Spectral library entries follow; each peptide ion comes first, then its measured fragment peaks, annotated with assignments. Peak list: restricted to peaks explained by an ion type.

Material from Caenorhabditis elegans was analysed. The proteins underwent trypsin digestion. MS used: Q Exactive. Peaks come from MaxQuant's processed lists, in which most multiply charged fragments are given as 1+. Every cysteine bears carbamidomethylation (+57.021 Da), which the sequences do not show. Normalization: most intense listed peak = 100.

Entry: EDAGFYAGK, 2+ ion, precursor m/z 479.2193
[147.1131, 42%] [y1] [186.1240, 7%] [y2-H2O] [204.1345, 71%] [y2] [217.0822, 13%] [a2] [227.0664, 26%] [b2-H2O] [245.0768, 16%] [b2] [275.1712, 83%] [y3] [298.1032, 41%] [b3-H2O]
[355.1254, 35%] [b4-H2O] [438.2356, 100%] [y4] [502.1927, 8%] [b5-H2O] [585.3089, 45%] [y5] [642.3245, 99%] [y6] [713.3623, 52%] [y7]
Probability: 0.99